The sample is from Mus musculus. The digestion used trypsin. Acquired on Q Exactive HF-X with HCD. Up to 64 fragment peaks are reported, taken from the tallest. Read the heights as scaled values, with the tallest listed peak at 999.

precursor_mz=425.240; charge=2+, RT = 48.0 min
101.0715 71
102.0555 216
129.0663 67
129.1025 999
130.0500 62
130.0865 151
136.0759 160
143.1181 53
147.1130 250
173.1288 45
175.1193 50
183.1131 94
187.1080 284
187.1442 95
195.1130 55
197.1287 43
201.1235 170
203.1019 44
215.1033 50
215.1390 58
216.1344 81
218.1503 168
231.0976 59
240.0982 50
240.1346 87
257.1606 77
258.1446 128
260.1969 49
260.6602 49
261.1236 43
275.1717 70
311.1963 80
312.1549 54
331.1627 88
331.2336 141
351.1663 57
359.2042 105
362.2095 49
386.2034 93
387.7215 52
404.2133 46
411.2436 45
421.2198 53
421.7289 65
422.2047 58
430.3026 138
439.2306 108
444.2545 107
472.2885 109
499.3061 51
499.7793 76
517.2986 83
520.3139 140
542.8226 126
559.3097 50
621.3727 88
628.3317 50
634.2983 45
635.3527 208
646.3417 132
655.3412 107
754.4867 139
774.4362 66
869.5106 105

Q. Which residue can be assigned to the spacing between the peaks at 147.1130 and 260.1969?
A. A residue mass of 113.0841, that of leucine or isoleucine (L/I), matches the observed gap of 113.0839.

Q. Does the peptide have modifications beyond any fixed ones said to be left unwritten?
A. None to report.

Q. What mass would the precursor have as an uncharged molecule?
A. Evaluating 2 × (m/z − 1.00728) gives 848.465 Da.

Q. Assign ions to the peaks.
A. 147.1130 is y1 | 260.1969 is y2 | 520.3139 is y4 | 260.6602 is y4^2 | 129.1025 is y1-H2O | 130.0865 is y1-NH3 | 312.1549 is b3-H2O | 102.0555 is a1 | 201.1235 is a2 | 136.0759 is immonium Y

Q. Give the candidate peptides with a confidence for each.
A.
1) EVTPYIK, 0.95

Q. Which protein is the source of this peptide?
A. Beta-2-syntrophin (Sntb2, Q61235), residues 179 to 185.

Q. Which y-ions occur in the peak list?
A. y1, y2 and y4.

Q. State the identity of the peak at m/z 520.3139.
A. What appears at m/z 520.3139 is y4, namely the last 4 residues (PYIK), charge 1+.

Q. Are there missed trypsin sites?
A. Missed cleavages: none.